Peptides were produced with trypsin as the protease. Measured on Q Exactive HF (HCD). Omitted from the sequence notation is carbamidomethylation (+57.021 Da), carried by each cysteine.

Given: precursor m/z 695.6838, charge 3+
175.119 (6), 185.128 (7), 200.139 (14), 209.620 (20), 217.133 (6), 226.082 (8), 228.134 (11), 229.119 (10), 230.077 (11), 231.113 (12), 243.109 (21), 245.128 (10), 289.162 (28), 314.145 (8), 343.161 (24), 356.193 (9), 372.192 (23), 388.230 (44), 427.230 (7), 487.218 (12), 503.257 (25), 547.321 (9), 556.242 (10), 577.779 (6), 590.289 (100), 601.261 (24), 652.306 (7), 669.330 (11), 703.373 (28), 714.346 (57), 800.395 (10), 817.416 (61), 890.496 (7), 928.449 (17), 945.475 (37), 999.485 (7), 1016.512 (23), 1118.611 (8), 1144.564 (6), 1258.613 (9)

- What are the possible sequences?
  (-17.03)-QFLDNLLNQAQNLSDVGGR
Reliability: secure
Runners-up: -

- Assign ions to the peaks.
  175.119: y1, 200.139: int. NL-CO, 228.134: int. NL, 229.119: int. LD, 230.077: int. DN, 231.113: a2, 243.109: int. NQ, 289.162: y3, 314.145: int. NQA, 343.161: int. LDN, 356.193: int. LNQ, 372.192: b3, 388.230: y4, 427.230: int. LNQA, 487.218: b4, 503.257: y5, 590.289: y6, 601.261: b5, 703.373: y7, 714.346: b6, 800.395: y8-NH3, 817.416: y8, 928.449: y9-NH3, 945.475: y9, 999.485: y10-NH3, 1016.512: y10, 1144.564: y11, 1258.613: y12

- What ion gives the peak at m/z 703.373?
  The identity of the m/z 703.373 peak is y7: the last 7 residues (LSDVGGR), charge 1+.

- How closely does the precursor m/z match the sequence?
  A theoretical m/z of 695.6835 puts the error at +0.4 ppm.

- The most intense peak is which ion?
  Identity of m/z 590.289: y6 - the last 6 residues (SDVGGR), charge 1+.